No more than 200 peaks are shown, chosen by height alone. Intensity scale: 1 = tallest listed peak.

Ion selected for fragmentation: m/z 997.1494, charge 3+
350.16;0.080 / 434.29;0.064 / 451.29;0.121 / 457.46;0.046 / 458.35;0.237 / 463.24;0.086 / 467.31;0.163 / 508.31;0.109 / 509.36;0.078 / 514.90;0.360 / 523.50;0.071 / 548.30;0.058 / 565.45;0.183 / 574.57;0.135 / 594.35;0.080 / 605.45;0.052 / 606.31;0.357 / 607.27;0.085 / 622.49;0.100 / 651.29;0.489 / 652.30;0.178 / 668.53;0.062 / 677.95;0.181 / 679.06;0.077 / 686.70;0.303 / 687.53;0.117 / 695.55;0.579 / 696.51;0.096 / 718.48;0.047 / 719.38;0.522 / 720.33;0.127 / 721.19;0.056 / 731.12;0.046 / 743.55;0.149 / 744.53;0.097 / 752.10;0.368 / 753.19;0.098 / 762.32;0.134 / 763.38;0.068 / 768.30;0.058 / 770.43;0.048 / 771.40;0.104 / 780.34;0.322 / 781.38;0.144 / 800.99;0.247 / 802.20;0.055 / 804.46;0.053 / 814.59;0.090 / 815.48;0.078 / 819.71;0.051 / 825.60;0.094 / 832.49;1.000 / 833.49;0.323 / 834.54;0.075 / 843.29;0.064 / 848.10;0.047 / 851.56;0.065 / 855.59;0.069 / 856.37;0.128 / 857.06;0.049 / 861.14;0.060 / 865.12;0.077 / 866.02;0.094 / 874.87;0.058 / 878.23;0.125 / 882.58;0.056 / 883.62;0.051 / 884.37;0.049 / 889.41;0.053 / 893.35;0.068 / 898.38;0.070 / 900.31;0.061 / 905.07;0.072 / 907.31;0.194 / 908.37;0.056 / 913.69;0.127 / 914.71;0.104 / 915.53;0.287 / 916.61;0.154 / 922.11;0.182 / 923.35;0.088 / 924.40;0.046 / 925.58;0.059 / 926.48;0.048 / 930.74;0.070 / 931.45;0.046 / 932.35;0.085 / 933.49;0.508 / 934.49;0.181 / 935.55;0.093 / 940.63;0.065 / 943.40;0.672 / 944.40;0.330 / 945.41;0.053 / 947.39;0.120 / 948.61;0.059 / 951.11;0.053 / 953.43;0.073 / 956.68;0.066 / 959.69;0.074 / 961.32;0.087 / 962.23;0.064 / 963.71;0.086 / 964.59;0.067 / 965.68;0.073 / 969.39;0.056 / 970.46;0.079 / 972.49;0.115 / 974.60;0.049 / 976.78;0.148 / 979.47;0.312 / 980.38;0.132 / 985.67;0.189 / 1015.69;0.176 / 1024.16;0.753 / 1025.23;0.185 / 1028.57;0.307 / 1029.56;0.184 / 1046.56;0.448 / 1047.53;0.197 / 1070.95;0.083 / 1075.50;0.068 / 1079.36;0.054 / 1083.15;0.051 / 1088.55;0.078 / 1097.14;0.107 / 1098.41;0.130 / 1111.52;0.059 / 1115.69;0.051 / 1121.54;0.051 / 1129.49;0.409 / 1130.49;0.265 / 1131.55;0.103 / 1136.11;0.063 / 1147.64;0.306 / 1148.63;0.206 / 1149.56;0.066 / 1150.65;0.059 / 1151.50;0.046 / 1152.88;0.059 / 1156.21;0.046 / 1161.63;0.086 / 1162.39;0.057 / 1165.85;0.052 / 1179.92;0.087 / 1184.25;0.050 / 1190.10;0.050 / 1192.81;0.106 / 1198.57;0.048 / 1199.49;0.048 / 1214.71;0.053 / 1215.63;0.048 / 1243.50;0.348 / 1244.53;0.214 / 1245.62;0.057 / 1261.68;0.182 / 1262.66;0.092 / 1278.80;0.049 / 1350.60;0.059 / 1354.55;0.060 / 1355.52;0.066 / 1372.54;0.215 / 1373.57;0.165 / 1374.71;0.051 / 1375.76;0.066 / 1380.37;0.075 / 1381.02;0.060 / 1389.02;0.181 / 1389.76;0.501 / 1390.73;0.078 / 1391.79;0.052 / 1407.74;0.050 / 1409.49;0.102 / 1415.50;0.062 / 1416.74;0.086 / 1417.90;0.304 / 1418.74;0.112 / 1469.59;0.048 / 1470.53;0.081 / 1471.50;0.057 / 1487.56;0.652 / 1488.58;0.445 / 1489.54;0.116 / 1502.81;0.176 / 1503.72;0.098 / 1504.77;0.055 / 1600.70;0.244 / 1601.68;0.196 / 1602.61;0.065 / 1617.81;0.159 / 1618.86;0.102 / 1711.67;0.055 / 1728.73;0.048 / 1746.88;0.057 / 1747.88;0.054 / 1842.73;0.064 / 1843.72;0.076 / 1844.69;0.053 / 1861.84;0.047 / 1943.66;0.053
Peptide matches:
  (+304.21)-EGDIITLTNQIDENWYEGMLHGH | 99%
Modifications: a TMTpro tag on the N-terminus; Formula: C125[13C]7H198N32[15N]2O43S; Precursor error: +0.5 ppm; Bonds covered: 21 of 22; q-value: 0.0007; Protein's organism: Homo sapiens; Specificity: one end was not made by the enzyme
Interpreted peaks:
* 350.16 = y3+
* 434.29 = b1+
* 463.24 = y4+
* 594.35 = y5+
* 606.31 = b3+
* 607.27 = b3+ iso1
* 651.29 = y6+
* 652.30 = y6+ iso1
* 677.95 = y11-H2O++
* 686.70 = y11++ or y17+++
* 695.55 = b10++
* 719.38 = b4+
* 720.33 = b4+ iso1
* 752.10 = b11++
* 762.32 = y7-H2O+
* 763.38 = y7-H2O+ iso1
* 780.34 = y7+
* 781.38 = y7+ iso1
* 800.99 = y13++
* 832.49 = b5+
* 833.49 = b5+ iso1
* 915.53 = b6-H2O+
* 916.61 = b6-H2O+ iso1
* 922.11 = y15++ or b14-H2O++
* 933.49 = b6+
* 934.49 = b6+ iso1
* 943.40 = y8+
* 944.40 = y8+ iso1
* 972.49 = y16++
* 1024.16 = b15++
* 1028.57 = b7-H2O+
* 1029.56 = b7-H2O+ iso1
* 1046.56 = b7+
* 1047.53 = b7+ iso1
* 1129.49 = y9+
* 1130.49 = y9+ iso1
* 1136.11 = y19++
* 1147.64 = b8+
* 1148.63 = b8+ iso1
* 1192.81 = y20++
* 1198.57 = b18++
* 1243.50 = y10+
* 1244.53 = y10+ iso1
* 1261.68 = b9+
* 1262.66 = b9+ iso1
* 1372.54 = y11+
* 1373.57 = y11+ iso1
* 1389.02 = b21++
* 1389.76 = b10+
* 1390.73 = b10+ iso1
* 1417.90 = b22++
* 1470.53 = y12-NH3+
* 1471.50 = y12-NH3+ iso1
* 1487.56 = y12+
* 1488.58 = y12+ iso1
* 1502.81 = b11+
* 1503.72 = b11+ iso1
* 1600.70 = y13+
* 1601.68 = y13+ iso1
* 1617.81 = b12+
* 1618.86 = b12+ iso1
* 1728.73 = y14+
* 1746.88 = b13+
* 1747.88 = b13+ iso1
* 1842.73 = y15+
* 1843.72 = y15+ iso1

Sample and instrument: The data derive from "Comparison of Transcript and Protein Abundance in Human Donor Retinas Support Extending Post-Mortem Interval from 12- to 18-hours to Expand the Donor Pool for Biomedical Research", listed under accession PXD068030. Source species: Homo sapiens. Recorded for this sample: material: retina (macular punch inferior to fovea); mixed in multiplex: post-mortem interval 12 h and 18 h, 7 donors; fraction: high pH fraction 24% acetonitrile. For digestion, trypsin was used. MS2 spectra: CID, acquired on Orbitrap Eclipse. The fragment scans are low resolution (about ±0.5 m/z).